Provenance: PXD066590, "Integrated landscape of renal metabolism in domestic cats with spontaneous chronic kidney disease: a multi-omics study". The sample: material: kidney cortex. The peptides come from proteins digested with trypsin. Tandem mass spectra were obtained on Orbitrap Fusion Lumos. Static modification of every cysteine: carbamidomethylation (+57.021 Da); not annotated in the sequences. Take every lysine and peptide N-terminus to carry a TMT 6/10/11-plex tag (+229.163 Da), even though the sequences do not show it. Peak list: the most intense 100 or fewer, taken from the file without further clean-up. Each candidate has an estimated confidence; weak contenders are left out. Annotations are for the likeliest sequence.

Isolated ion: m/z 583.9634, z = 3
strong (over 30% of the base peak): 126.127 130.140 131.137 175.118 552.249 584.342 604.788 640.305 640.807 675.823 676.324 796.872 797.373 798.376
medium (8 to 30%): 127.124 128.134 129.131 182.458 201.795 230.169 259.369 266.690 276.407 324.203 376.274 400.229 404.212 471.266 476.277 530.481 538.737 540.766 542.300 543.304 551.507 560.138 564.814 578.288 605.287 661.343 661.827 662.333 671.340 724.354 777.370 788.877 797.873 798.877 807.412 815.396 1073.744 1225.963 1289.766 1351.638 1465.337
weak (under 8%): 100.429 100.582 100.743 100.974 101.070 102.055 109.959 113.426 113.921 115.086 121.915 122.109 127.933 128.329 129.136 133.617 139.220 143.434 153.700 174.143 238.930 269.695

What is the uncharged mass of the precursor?
M = (m/z − 1.00728) × 3 = 1748.868 Da.

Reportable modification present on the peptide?
Modifications to report: none.

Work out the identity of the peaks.
175.118 is y1 +R | 400.229 is y3 +PQ | 471.266 is y4 +A | 542.300 is y5 +A | 671.340 is y6 +E | 815.396 is y8 +GS | 807.412 is b4 | 404.212 is b4(2+) | 604.788 is b8(2+) | 640.305 is b9(2+) +A | 675.823 is b10(2+) +A | 724.354 is b11(2+) +P | 797.373 is y8-H2O | 661.343 is b3-NH3 | 578.288 is p-NH3(3+) | 101.070 is imm Q | 102.055 is imm E | 230.169 is tag ion | 126.127 is reporter | 127.124 is reporter | 128.134 is reporter | 129.131 is reporter | 129.136 is reporter | 130.140 is reporter | 131.137 is reporter | 543.304 is y5 isotope | 605.287 is b8(2+) isotope | 640.807 is b9(2+) isotope | 676.324 is b10(2+) isotope | 798.376 is y8-H2O isotope

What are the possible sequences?
YREEQGSEAAPQR - 99%

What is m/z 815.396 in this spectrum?
Peak at m/z 815.396, assigned y8: the last 8 residues (GSEAAPQR), charge 1+.

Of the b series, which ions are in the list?
b4, b8, b9, b10 and b11.

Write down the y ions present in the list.
y1, y3, y4, y5, y6 and y8.

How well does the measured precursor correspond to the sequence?
The m/z should be 583.9621 in theory, so the error is +2.2 ppm.